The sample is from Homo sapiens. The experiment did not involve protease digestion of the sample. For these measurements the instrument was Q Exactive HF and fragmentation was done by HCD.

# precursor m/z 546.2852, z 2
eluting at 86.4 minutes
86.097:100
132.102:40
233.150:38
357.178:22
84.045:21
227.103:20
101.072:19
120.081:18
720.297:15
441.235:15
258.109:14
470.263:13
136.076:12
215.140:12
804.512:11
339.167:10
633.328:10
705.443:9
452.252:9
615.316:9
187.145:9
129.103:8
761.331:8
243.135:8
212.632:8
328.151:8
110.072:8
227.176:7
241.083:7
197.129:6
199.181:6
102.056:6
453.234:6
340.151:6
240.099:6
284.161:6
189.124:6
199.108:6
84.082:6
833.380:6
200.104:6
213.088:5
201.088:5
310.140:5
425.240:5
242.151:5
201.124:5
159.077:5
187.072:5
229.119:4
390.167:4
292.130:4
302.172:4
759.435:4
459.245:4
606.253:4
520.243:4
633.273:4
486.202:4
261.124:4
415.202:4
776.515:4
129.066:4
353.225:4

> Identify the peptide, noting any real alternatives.
QEVIYPETL [0.99]

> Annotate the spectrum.
y1	132.102
y2	233.150
y4	459.245
b2	258.109
b3	357.178
b4	470.263
b5	633.328
y2-18	215.140
y4-18	441.235
b2-18	240.099
b2-17	241.083
b3-18	339.167
b3-17	340.151
b4-18	452.252
b4-17	453.234
b5-18	615.316
a1	101.072
internal-PE-28	199.108
internal-EV-28	201.124
internal-PE	227.103
internal-EV	229.119
internal-YP	261.124
internal-PET-18	310.140
internal-PET	328.151
internal-YPE	390.167
immonium E-18	84.045
immonium L/I	86.097
immonium E	102.056
immonium Y	136.076

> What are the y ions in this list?
y1, y2 and y4.

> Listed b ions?
b2, b3, b4 and b5.

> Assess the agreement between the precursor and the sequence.
Theoretical m/z 546.2846; mass error +1.1 ppm.

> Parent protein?
Endogenous retrovirus group K member 7 Gag polyprotein (ERVK-7, P63130), residues 153 to 161 (other genes whose proteins hold it: 7).